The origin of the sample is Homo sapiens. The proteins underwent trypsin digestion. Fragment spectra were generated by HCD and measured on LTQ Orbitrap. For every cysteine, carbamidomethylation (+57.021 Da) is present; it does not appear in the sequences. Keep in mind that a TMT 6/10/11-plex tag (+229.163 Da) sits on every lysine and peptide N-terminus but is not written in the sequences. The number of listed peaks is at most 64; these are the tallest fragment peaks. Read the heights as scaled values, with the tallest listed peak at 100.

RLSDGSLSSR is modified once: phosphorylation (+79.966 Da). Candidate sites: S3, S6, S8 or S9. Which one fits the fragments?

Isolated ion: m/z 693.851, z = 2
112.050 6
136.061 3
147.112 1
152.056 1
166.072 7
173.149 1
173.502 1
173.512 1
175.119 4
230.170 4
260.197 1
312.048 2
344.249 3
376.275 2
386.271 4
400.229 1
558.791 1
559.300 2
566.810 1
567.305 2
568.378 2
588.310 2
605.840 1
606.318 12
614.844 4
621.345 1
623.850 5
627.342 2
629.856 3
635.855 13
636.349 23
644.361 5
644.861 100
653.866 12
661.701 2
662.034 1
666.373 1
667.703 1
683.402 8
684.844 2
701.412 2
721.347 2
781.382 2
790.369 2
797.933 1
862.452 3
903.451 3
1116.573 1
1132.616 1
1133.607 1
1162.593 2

With the modification on S3 there is a fit to y6+ at 606.318, y7+ at 721.347 and b4+ at 781.382; with it on S6 there is not. y6+ at 606.318, y7+ at 721.347 and b4+ at 781.382 can be matched with the modification on S3, but not with it on S8. Localization to S3 is in line with y6+ at 606.318, y7+ at 721.347 and b4+ at 781.382; localization to S9 is not. site: S3 | peptide: RLS[Phospho]DGSLSSR.

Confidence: almost certain
Peak annotations: 644.861 prec-H3PO4++, 606.318 y6+, 683.402 b4-H3PO4+, 175.119 y1+, 386.271 b1+, 230.170 tag ion, 903.451 y9-H3PO4+, 568.378 b3-H3PO4+, 721.347 y7+, 790.369 y8-H3PO4+, 781.382 b4+, 588.310 y6-H2O+, 684.844 prec-H2O++